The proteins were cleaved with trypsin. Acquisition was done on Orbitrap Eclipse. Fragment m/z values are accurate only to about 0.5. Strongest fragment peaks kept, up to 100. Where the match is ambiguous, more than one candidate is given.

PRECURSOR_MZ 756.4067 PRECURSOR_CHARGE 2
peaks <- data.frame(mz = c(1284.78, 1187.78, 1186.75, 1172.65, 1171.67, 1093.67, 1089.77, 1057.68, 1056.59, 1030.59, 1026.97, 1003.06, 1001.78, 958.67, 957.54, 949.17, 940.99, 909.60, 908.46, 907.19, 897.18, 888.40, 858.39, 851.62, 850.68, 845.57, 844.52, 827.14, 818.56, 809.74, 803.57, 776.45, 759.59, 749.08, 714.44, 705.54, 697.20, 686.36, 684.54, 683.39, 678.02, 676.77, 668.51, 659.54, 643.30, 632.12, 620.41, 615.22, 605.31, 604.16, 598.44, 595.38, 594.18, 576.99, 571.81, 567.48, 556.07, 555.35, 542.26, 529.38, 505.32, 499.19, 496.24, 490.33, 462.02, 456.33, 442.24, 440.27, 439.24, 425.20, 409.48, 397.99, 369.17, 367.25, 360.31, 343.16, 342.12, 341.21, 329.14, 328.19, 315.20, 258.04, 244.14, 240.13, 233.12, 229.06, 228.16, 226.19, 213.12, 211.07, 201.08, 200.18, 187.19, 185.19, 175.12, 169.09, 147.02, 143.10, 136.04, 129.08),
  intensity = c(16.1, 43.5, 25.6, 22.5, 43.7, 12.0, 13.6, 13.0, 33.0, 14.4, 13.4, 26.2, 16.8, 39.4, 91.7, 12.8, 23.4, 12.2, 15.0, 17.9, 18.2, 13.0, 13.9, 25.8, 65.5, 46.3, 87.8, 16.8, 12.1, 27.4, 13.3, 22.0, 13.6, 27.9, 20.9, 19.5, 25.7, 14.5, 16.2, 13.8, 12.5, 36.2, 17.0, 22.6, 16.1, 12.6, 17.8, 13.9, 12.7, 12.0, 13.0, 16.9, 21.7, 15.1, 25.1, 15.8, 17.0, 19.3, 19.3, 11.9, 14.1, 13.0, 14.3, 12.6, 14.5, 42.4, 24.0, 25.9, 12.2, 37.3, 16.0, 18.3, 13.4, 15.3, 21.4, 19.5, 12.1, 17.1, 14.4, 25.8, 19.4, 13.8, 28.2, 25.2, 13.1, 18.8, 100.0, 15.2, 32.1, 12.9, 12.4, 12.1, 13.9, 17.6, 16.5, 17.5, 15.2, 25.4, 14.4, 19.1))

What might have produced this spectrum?
1. LNLDVLGQSQEAPK, confident, 99%

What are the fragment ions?
b2 at 228.16, y9 at 957.54, y8 at 844.52, y8+i at 845.57, y11 at 1171.67, b4 at 456.33, y9+i at 958.67, y10 at 1056.59, y2 at 244.14, y11+i at 1172.65, y3 at 315.20, b5 at 555.35, b3 at 341.21, b6 at 668.51, y12 at 1284.78, y2-18 at 226.19, y1 at 147.02, y10+i at 1057.68, b2-17 at 211.07, b4-17 at 439.24, a2 at 200.18